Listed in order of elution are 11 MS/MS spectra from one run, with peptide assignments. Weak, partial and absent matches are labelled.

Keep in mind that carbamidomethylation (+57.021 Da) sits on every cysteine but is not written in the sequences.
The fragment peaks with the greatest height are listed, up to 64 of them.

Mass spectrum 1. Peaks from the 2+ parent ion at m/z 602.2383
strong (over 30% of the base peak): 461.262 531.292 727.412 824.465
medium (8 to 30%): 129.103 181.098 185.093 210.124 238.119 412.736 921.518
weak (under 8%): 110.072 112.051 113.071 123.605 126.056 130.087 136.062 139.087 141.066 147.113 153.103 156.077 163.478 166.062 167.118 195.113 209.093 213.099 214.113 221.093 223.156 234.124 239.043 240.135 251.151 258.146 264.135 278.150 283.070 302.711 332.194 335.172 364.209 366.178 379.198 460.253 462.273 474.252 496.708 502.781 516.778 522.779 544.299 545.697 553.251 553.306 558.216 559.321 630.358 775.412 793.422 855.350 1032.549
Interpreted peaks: 156.08 is y1 +H; 213.10 is y2 +G; 558.22 is y5 +SEE; 545.70 is y9++; 251.15 is b2 +LH; 366.18 is b3 +D; 855.35 is y8-H3PO4; 496.71 is y9-H3PO4++; 223.16 is a2; 553.25 is p-H3PO4++; 110.07 is immonium H
Call: LHDS(+79.97)ISEEGH - favoured

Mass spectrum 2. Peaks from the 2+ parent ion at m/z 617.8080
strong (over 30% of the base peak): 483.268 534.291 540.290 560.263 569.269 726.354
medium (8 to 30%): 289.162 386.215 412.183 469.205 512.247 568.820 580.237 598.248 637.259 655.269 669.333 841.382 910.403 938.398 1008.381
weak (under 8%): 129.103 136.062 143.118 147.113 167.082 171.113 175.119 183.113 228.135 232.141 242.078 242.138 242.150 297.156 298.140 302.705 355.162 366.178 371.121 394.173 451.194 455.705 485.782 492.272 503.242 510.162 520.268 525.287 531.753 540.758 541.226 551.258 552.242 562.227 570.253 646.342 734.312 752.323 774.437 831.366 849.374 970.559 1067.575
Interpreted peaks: 147.11 is y1 +K; 646.34 is y6; 774.44 is y7 +K; 970.56 is y9 +PV; 485.78 is y9++; 129.10 is y1-H2O; 167.08 is b2-H3PO4; 568.82 is p-H3PO4++
Call: PS(+79.97)PVKAEVAEK - outside chance

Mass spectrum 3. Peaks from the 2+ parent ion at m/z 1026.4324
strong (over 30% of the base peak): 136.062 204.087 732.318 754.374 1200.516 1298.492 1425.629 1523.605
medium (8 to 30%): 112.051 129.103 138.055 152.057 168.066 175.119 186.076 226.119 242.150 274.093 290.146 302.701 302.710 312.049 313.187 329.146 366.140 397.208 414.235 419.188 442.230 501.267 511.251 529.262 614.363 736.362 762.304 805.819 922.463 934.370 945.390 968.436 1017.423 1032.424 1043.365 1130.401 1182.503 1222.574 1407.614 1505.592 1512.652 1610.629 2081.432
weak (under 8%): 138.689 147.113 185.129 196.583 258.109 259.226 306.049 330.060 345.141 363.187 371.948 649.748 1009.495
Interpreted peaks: 175.12 is y1 +R; 290.15 is y2 +D; 419.19 is y3 +E; 732.32 is y6 +PSE; 1043.37 is y9 +GSS(+79.97); 1130.40 is y10 +S; 1298.49 is y12 +PA; 649.75 is y12++; 1523.61 is y14 +PQ; 762.30 is y14++; 1610.63 is y15 +S; 805.82 is y15++; 934.37 is y18++ +GAE; 185.13 is b2 +IA; 242.15 is b3 +G; 313.19 is b4 +A; 442.23 is b5 +E; 529.26 is b6 +S; 754.37 is b8 +PQ; 922.46 is b10 +PA; 1009.50 is b11 +S; 945.39 is y9-H3PO4; 1032.42 is y10-H3PO4; 1200.52 is y12-H3PO4; 1425.63 is y14-H3PO4; 1505.59 is y14-H2O; 1512.65 is y15-H3PO4; 511.25 is b6-H2O; 736.36 is b8-H2O; 1222.57 is b14-H3PO4; 414.24 is a5; 501.27 is a6; 1017.42 is p-H2O++; 226.12 is internal-PQ; 258.11 is internal-GAE; 329.15 is internal-AGAE; 345.14 is internal-GAES
Call: IAGAESPQPASGSS(+79.97)PSEEDR - probable / IAGAESPQPASGS(+79.97)SPSEEDR - outside chance
The doubt is over which residue is modified.

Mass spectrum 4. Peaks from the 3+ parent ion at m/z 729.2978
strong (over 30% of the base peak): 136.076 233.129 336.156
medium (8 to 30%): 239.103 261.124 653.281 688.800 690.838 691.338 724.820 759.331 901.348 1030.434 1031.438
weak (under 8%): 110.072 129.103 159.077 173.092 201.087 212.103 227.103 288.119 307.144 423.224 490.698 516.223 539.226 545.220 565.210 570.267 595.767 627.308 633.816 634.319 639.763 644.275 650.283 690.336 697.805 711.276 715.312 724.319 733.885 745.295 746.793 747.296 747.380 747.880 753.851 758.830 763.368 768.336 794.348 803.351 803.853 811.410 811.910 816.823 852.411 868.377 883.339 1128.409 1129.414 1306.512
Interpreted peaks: 239.10 is y2 +YG; 336.16 is y3 +P; 173.09 is b2 +TA; 745.30 is b7; 1306.51 is b12; 711.28 is b13++ +D; 746.79 is b14++ +A; 901.35 is b9-H3PO4; 697.81 is b14-H3PO4++; 816.82 is b16-H2O++; 288.12 is internal-SAE; 423.22 is internal-PPID; 110.07 is immonium H; 136.08 is immonium Y; 747.30 is b14++ M+1
Call: TATCHSSSS(+79.97)PPIDAASAEPYG - favoured / TATCHSSS(+79.97)SPPIDAASAEPYG - outside chance
The doubt is over which residue is modified.

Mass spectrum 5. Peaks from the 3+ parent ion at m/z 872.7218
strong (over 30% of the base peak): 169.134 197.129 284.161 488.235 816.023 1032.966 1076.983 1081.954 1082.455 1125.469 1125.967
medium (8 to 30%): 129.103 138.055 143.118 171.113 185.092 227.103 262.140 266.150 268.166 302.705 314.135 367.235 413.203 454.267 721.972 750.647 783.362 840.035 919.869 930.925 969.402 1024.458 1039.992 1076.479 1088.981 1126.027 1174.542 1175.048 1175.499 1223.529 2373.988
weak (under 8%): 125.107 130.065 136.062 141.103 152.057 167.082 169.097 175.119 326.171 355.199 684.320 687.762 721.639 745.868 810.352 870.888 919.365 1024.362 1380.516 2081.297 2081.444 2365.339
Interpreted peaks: 262.14 is y2 +DK; 488.24 is y4 +PE; 1380.52 is y11; 919.37 is y15++; 1081.95 is y18++ +PEV; 1125.47 is y19++ +S; 1223.53 is y21++ +PV; 816.02 is y21+++; 171.11 is b2 +VA; 268.17 is b3 +P; 367.24 is b4 +V; 454.27 is b5 +S; 129.10 is y1-H2O; 1032.97 is y18-H3PO4++; 1076.48 is y19-H3PO4++; 1174.54 is y21-H3PO4++; 143.12 is a2; 266.15 is internal-PVS-H2O; 284.16 is internal-PVS; 314.14 is internal-SPE; 326.17 is internal-PEV; 355.20 is internal-APVS; 413.20 is internal-VSPE; 684.32 is internal-PEVTQE; 919.87 is y15++ M+1; 1076.98 is y19-H3PO4++ M+1; 1082.46 is y18++ M+1; 1125.97 is y19++ M+1; 1175.05 is y21-H3PO4++ M+1
Call: VAPVSPEVTQEVVEEHCAS(+79.97)PEDK - probable

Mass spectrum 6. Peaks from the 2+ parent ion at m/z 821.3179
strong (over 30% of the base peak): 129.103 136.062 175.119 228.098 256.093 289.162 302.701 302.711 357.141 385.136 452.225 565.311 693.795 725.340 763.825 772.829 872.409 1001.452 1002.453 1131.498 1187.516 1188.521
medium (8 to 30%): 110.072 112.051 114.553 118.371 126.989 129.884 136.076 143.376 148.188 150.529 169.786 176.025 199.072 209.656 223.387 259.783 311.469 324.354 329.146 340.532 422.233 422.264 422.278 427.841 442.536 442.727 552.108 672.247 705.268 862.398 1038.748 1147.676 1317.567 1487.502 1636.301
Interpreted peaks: 175.12 is y1 +R; 289.16 is y2 +N; 452.23 is y3 +Y; 565.31 is y4 +I; 725.34 is y5 +C; 872.41 is y6 +F; 1001.45 is y7 +E; 1187.52 is y9 +GE; 228.10 is b3-H3PO4; 357.14 is b4-H3PO4; 672.25 is b7-H3PO4; 136.08 is immonium Y
Call: S(+79.97)ASEGEEFCIYNR - uncertain / SAS(+79.97)EGEEFCIYNR - uncertain
The doubt is over which residue is modified.

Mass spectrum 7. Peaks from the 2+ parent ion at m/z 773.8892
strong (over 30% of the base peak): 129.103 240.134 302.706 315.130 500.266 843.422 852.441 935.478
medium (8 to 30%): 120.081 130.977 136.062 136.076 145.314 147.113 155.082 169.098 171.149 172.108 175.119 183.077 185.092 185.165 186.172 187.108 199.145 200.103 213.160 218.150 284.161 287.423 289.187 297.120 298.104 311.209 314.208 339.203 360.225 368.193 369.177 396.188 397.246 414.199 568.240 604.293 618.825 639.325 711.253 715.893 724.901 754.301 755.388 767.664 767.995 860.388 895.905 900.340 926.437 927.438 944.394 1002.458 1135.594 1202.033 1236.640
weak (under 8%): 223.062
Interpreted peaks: 175.12 is y1 +R; 500.27 is y4 +PPM; 755.39 is y7 +PGT; 852.44 is y8 +P; 213.16 is b2 +IV; 314.21 is b3 +T; 935.48 is y9-H3PO4; 1135.59 is y11-H3PO4; 1236.64 is y12-H3PO4; 618.83 is y12-H3PO4++; 397.25 is b4-H2O; 185.17 is a2; 724.90 is p-H3PO4++
Call: IVTTVT(+79.97)PPGTPPMR - secure

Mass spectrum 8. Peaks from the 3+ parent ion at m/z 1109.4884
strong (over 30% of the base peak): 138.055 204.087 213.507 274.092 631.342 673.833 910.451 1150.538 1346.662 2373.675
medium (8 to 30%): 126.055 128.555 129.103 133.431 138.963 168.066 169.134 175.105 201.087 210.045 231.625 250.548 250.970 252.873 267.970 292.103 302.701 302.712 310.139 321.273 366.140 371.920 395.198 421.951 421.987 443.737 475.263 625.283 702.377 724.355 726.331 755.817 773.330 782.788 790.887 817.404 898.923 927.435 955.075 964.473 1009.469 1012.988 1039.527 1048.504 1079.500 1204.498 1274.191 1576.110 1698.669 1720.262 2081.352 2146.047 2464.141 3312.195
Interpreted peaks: 631.34 is y6; 702.38 is y7 +A; 817.40 is y8 +D; 964.47 is y9 +F; 1079.50 is y10 +D; 1150.54 is y11 +A; 1346.66 is y13 +PV; 673.83 is y13++; 724.36 is y14++ +T; 910.45 is b9; 129.10 is y1-H2O; 310.14 is internal-PPD; 625.28 is internal-PPDSVE
Call: AIPPDSVETPTDS(+79.97)ETDGSTPVADFDAPGTTQK - outside chance / AIPPDSVETPT(+79.97)DSETDGSTPVADFDAPGTTQK - outside chance / AIPPDSVETPTDSET(+79.97)DGSTPVADFDAPGTTQK - outside chance / AIPPDSVETPTDSETDGS(+79.97)TPVADFDAPGTTQK - outside chance
The doubt is over which residue is modified.

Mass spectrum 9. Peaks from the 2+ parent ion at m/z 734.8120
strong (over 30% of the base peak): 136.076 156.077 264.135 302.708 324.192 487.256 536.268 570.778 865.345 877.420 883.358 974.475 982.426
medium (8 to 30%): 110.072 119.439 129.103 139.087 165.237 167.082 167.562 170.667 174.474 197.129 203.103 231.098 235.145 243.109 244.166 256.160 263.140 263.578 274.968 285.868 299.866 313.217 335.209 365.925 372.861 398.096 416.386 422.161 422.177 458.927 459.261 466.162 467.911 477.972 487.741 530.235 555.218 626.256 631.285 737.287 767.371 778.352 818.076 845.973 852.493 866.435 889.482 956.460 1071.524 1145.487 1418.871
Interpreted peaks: 156.08 is y1 +H; 243.11 is y2 +S; 530.24 is y4 +WT; 631.29 is y5 +T; 778.35 is y6 +F; 877.42 is y7 +V; 974.48 is y8 +P; 487.74 is y8++; 1071.52 is y9 +P; 536.27 is y9++; 231.10 is b2 +TE; 398.10 is b3 +S(+79.97); 956.46 is y8-H2O; 570.78 is y10-H3PO4++; 203.10 is a2; 110.07 is immonium H
Call: TES(+79.97)PPVFTWTSH - secure

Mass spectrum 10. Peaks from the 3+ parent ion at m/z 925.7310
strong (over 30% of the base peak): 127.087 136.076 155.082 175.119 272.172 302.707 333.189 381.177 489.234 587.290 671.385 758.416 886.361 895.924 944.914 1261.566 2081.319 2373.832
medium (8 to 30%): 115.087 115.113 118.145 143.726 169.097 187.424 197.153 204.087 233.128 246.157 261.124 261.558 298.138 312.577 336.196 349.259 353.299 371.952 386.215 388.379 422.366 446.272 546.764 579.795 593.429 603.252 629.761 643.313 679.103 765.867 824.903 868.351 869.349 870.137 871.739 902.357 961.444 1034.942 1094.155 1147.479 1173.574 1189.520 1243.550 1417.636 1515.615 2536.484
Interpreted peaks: 175.12 is y1 +R; 246.16 is y2 +A; 333.19 is y3 +S; 446.27 is y4 +L; 671.39 is y6 +PQ; 336.20 is y6++; 758.42 is y7 +S; 155.08 is b2 +GP; 381.18 is b4 +PE; 886.36 is b9; 868.35 is b9-H2O; 127.09 is a2; 489.23 is internal-PYID; 136.08 is immonium Y; 869.35 is b9-H2O M+1
Call: GPPEGSETMPYIDES(+79.97)PTM(+15.99)SPQLSAR at M+2 - favoured / GPPEGSETMPYIDESPT(+79.97)M(+15.99)SPQLSAR at M+2 - outside chance
The doubt is over which residue is modified.

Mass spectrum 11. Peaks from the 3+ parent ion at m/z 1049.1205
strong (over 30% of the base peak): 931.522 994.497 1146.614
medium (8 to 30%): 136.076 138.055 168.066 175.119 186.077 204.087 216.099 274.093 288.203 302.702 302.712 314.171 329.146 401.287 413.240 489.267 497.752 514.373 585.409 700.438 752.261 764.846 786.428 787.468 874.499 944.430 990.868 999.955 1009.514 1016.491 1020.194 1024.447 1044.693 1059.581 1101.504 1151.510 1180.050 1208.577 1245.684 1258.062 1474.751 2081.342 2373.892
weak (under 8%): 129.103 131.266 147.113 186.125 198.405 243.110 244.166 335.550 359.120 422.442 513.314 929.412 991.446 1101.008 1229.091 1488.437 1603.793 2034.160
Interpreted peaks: 175.12 is y1 +R; 288.20 is y2 +L; 401.29 is y3 +L; 514.37 is y4 +L; 585.41 is y5 +A; 700.44 is y6 +D; 787.47 is y7 +S; 874.50 is y8 +S; 931.52 is y9 +G; 1059.58 is y10 +Q; 1146.61 is y11 +S; 1245.68 is y12 +V; 1474.75 is y14 +DN; 1603.79 is y15 +E; 243.11 is b2 +QN; 752.26 is b6; 329.15 is internal-DNV; 359.12 is internal-NDE; 413.24 is internal-DALL
Call: QNS(+79.97)LNDEGCQSDLEDNVSQGSSDALLLR at M+1 - probable

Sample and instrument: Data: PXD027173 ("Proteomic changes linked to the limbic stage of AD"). Derived from Homo sapiens. Peptides were generated by digestion with trypsin. Spectra were acquired by HCD fragmentation; the instrument was Q Exactive HF.